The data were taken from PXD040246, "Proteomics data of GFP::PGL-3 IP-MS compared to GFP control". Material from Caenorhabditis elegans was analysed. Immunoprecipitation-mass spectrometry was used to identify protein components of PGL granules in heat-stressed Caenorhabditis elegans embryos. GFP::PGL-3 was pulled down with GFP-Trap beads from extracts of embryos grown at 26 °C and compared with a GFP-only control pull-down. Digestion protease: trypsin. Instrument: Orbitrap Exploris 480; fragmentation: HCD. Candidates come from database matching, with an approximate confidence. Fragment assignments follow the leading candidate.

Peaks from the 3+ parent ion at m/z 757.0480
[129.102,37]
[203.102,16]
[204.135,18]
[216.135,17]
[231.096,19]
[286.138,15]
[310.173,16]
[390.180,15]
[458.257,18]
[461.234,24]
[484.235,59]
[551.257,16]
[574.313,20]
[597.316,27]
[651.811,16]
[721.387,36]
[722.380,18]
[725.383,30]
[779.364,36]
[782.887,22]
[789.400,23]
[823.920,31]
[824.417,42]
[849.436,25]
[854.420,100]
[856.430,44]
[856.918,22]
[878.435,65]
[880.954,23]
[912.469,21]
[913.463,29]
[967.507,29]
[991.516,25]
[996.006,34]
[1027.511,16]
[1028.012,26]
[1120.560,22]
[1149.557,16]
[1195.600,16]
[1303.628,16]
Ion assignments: 310.173 y2; 484.235 y4; 597.316 y5; 725.383 y6; 854.420 y7; 967.507 y8; 1195.600 y10; 1027.511 y17++; 216.135 b2; 458.257 b4; 789.400 b7; 651.811 b11++; 129.102 y1-H2O; 1028.012 y17++ 13C
Matches:
1. SKELTTEID(cam)NNIEQISSYK - 70%
2. other - 30%
Neutral mass: 2268.122 Da